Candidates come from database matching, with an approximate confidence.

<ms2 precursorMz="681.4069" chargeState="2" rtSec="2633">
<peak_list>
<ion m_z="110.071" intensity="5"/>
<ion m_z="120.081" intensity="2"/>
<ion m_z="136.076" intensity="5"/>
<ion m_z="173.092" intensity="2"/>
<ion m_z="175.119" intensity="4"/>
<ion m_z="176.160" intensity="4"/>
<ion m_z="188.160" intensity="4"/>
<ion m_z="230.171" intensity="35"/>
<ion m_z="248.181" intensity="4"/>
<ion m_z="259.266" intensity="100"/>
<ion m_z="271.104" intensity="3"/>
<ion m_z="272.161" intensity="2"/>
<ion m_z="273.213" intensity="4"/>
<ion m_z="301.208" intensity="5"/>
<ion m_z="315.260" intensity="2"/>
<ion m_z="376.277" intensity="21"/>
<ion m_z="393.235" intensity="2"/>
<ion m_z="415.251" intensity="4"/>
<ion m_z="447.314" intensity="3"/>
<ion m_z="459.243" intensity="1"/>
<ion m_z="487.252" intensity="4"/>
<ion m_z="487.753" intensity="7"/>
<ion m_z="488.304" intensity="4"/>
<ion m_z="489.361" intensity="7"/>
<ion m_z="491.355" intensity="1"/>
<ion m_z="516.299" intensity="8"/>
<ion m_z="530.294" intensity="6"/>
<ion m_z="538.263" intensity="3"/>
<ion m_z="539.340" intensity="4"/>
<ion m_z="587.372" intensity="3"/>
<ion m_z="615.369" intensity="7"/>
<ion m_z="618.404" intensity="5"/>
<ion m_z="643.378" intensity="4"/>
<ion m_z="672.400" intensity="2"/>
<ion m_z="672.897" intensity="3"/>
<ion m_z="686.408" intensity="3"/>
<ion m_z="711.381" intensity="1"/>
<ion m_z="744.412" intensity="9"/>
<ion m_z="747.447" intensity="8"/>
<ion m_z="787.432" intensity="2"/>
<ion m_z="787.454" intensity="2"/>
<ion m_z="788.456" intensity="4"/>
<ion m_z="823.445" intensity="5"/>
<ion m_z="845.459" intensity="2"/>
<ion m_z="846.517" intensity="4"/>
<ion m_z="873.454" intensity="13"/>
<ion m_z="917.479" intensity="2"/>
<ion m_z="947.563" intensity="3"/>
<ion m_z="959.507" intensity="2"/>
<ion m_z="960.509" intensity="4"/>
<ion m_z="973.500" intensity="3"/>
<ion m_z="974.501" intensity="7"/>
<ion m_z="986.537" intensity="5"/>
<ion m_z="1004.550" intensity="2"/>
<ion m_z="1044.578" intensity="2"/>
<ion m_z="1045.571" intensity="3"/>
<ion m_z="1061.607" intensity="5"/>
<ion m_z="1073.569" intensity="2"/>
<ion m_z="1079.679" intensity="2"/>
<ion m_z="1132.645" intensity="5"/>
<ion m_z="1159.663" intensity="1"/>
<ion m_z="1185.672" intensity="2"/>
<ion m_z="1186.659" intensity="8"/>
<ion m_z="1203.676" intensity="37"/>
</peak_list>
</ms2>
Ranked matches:
1. [TMT6plex]-ANTVEELK[TMT6plex], very high, 99%
Mods: a TMT 6/10/11-plex tag on the N-terminus and a TMT 6/10/11-plex tag on K8
Theoretical neutral mass: 1360.7968 Da
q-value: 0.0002
Source protein: 3D-(3,5/4)-trihydroxycyclohexane-1,2-dione hydrolase (iolD, P42415)
Annotated peaks: 376.277 is y1+, 489.361 is y2+, 618.404 is y3+, 747.447 is y4+, 846.517 is y5+, 947.563 is y6+, 1061.607 is y7+, 301.208 is b1+, 415.251 is b2+, 516.299 is b3+, 615.369 is b4+, 744.412 is b5+, 873.454 is b6+, 986.537 is b7+, 1044.578 is y7-NH3+, 273.213 is a1+, 488.304 is a3+, 587.372 is a4+, 845.459 is a6+, 672.400 is p-H2O++, 672.897 is p-NH3++, 230.171 is tag ion

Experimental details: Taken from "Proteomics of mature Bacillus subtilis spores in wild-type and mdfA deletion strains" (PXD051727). The sample material stems from Bacillus subtilis PY79. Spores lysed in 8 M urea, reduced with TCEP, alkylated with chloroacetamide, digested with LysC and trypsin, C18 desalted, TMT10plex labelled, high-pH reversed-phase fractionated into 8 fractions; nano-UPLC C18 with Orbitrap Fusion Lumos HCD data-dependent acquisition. Experimental condition: strain: PY79; material: mature spores; extract: high pH reversed-phase peptide fraction; fraction: 2. The peptides result from digestion with trypsin.